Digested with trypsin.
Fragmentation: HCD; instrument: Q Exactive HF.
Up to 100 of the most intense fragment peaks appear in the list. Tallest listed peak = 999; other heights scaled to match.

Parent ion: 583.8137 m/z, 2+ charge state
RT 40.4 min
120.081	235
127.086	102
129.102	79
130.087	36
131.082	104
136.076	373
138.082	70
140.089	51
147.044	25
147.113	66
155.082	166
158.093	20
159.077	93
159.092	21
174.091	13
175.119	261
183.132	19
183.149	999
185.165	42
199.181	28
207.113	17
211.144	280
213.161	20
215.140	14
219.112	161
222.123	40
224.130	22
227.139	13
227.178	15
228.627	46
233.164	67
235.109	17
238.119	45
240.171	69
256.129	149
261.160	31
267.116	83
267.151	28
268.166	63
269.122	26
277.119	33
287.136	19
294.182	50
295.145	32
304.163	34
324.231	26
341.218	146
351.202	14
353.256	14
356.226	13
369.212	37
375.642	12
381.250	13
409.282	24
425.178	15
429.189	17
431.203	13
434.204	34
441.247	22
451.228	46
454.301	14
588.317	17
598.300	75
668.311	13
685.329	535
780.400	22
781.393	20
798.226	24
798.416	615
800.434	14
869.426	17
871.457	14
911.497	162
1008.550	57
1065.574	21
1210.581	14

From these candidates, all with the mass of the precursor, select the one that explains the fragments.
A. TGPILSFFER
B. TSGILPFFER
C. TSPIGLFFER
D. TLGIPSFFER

Result: A, TGPILSFFER. Matches among the b and y ions: 12 for A, 5 for B, 6 for C and 7 for D.

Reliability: 99%
Annotated peaks: 120.081 -> F immonium; 127.086 -> int(GP-CO); 131.082 -> a2; 155.082 -> int(GP); 158.093 -> y1-NH3; 159.077 -> b2; 175.119 -> y1; 183.149 -> int(PI-CO); 207.113 -> int(SF-CO); 211.144 -> int(PI); 235.109 -> int(SF); 238.119 -> b3-H2O; 256.129 -> b3; 267.151 -> int(FF-CO); 268.166 -> int(GPI); 277.119 -> int(FE); 287.136 -> y2-NH3; 295.145 -> int(FF); 304.163 -> y2; 324.231 -> int(PIL); 341.218 -> a4; 351.202 -> b4-H2O; 369.212 -> b4; 381.250 -> int(GPIL); 434.204 -> y3-NH3; 451.228 -> y3; 598.300 -> y4; 685.329 -> y5; 780.400 -> y6-H2O; 781.393 -> y6-NH3; 798.416 -> y6; 911.497 -> y7; 1008.550 -> y8; 1065.574 -> y9